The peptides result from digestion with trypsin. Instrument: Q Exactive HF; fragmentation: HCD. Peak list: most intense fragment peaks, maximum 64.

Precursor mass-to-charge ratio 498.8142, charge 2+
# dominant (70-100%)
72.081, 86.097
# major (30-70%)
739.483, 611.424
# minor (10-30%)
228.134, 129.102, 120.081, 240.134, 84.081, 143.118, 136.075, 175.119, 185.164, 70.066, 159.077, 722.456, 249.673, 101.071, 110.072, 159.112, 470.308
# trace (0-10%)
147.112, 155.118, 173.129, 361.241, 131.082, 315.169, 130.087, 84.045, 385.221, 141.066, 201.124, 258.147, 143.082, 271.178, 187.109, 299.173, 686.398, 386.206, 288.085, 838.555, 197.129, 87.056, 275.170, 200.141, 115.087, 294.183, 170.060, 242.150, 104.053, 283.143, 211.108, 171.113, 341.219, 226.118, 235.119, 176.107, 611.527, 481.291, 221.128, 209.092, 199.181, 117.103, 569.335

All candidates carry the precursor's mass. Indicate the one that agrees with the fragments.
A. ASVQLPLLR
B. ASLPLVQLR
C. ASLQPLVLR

A, sequence ASVQLPLLR.

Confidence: confident
Fragment assignments:
72.081 → Imm-V
86.097 → Imm-L/I
739.483 → y6
611.424 → y5
228.134 → int VQ
240.134 → b3-H2O
175.119 → y1
70.066 → Imm-P
159.077 → b2
722.456 → y6-NH3
249.673 → y4 2+
101.071 → Imm-Q
159.112 → int SV-CO
131.082 → a2
315.169 → int SVQ
84.045 → Imm-Q-NH3
141.066 → b2-H2O
258.147 → b3
271.178 → y2-NH3
187.109 → int SV
386.206 → b4
838.555 → y7
200.141 → int VQ-CO
242.150 → int QL
341.219 → int VQL